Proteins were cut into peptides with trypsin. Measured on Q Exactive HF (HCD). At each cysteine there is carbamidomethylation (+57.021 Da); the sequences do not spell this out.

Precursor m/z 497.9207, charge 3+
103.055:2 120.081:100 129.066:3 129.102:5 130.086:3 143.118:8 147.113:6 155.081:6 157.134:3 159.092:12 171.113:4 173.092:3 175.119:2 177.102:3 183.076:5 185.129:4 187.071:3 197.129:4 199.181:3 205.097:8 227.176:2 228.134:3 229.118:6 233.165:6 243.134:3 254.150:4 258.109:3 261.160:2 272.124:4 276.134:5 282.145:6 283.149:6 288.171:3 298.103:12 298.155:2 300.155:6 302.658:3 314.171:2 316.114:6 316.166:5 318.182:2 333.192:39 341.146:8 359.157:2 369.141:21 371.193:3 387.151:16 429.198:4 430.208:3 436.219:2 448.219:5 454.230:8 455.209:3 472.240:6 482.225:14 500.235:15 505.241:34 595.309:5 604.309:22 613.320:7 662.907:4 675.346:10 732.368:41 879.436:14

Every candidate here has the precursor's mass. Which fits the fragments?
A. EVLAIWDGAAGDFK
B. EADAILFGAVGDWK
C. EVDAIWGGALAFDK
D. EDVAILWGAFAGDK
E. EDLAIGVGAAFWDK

Final answer: B, EADAILFGAVGDWK.

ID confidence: near certain, 99%
Labelled peaks:
  120.081 F immonium
  129.066 int(GA)
  129.102 y(1)-H2O
  130.086 y(1)-NH3
  143.118 int(AV-CO)
  147.113 y(1)
  157.134 int(AI-CO)
  159.092 W immonium
  171.113 int(AV)
  173.092 a(2)
  177.102 int(FG-CO)
  183.076 b(2)-H2O
  185.129 int(AI)
  187.071 int(AD)
  199.181 int(IL-CO)
  205.097 int(FG)
  227.176 int(IL)
  228.134 int(GAV)
  233.165 int(LF-CO)
  258.109 int(ADA)
  261.160 int(LF)
  272.124 int(VGD)
  276.134 int(FGA)
  298.103 b(3)-H2O
  300.155 int(DAI)
  302.658 y(5)(2+)
  316.114 b(3)
  316.166 y(2)-NH3
  318.182 int(LFG)
  333.192 y(2)
  359.157 a(4)
  369.141 b(4)-H2O
  371.193 int(ADAI)
  387.151 b(4)
  430.208 y(3)-H2O
  448.219 y(3)
  472.240 a(5)
  482.225 b(5)-H2O
  500.235 b(5)
  505.241 y(4)
  595.309 b(6)-H2O
  604.309 y(5)
  613.320 b(6)
  675.346 y(6)
  732.368 y(7)
  879.436 y(8)